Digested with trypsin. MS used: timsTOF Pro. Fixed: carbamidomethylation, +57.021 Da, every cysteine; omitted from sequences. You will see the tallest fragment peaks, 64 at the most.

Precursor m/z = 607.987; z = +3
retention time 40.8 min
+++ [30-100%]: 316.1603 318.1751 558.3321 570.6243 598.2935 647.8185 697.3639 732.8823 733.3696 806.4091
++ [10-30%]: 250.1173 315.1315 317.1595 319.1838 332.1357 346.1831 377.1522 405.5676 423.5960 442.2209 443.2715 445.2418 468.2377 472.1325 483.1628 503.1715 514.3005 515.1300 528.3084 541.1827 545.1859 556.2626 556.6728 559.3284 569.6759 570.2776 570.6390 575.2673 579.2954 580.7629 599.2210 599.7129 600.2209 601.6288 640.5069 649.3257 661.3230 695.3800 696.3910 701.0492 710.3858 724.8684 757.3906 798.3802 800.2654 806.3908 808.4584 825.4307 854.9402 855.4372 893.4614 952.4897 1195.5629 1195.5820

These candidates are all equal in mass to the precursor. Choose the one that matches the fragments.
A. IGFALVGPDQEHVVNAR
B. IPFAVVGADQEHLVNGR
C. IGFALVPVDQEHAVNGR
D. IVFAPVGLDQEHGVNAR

B; IPFAVVGADQEHLVNGR.

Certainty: 0.99
Peak identities: 346.1831 is y3 +NGR, 558.3321 is y5 +LV, 952.4897 is y8 +QEH, 1195.5820 is y11 +GAD, 598.2935 is y11^2+, 647.8185 is y12^2+ +V, 697.3639 is y13^2+ +V, 732.8823 is y14^2+ +A, 806.4091 is y15^2+ +F, 854.9402 is y16^2+ +P, 528.3084 is b5, 468.2377 is y8-NH3^2+, 315.1315 is int ADQ, 514.3005 is int PFAVV, 855.4372 is y16^2+ isotope